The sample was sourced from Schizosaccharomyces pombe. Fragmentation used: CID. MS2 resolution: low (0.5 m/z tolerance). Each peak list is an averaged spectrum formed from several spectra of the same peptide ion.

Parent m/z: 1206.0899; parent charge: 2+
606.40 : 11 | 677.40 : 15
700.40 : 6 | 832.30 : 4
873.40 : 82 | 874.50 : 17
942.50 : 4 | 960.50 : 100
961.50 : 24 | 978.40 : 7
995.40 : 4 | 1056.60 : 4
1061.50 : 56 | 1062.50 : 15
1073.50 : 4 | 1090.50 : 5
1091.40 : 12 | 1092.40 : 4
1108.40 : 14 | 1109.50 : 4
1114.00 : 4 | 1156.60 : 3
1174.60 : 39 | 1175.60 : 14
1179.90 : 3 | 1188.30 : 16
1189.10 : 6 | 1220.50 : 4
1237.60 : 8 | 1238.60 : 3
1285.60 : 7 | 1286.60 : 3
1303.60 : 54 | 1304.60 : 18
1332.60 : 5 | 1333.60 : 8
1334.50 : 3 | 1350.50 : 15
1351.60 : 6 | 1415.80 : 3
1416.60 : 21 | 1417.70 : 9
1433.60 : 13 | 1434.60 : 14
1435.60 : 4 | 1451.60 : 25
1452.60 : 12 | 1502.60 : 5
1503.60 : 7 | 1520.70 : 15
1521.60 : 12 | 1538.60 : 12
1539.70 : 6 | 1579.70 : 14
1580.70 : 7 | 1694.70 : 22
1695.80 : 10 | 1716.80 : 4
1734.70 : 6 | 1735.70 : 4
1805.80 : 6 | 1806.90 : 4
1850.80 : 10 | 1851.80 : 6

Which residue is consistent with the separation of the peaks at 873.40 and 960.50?
A difference of 87.10 is observed; it matches serine (S), residue mass 87.03.

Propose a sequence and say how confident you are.
ALDNFGVDYIELTSPVASEQSR - 0.99

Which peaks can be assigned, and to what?
677.40 is y_6, 873.40 is y_8, 960.50 is y_9, 1061.50 is y_10, 1174.60 is y_11, 1303.60 is y_12, 1416.60 is y_13, 1579.70 is y_14, 1694.70 is y_15, 1850.80 is y_17, 1056.60 is y_19 2+, 1114.00 is y_20 2+, 832.30 is b_8, 995.40 is b_9, 1108.40 is b_10, 1237.60 is b_11, 1350.50 is b_12, 1451.60 is b_13, 1538.60 is b_14, 1734.70 is b_16, 1805.80 is b_17, 942.50 is y_9-H2O, 1156.60 is y_11-H2O, 1285.60 is y_12-H2O, 978.40 is b_9-NH3, 1090.50 is b_10-H2O, 1091.40 is b_10-NH3, 1220.50 is b_11-NH3, 1332.60 is b_12-H2O, 1333.60 is b_12-NH3, 1433.60 is b_13-H2O, 1434.60 is b_13-NH3, 1520.70 is b_14-H2O, 1716.80 is b_16-H2O, 874.50 is y_8 isotope, 961.50 is y_9 isotope, 1062.50 is y_10 isotope, 1092.40 is b_10-NH3 isotope, 1109.50 is b_10 isotope, 1175.60 is y_11 isotope, 1238.60 is b_11 isotope, 1304.60 is y_12 isotope, 1334.50 is b_12-NH3 isotope, 1351.60 is b_12 isotope, 1417.70 is y_13 isotope, 1435.60 is b_13-NH3 isotope, 1452.60 is b_13 isotope, 1539.70 is b_14 isotope, 1580.70 is y_14 isotope, 1695.80 is y_15 isotope, 1735.70 is b_16 isotope, 1806.90 is b_17 isotope, 1851.80 is y_17 isotope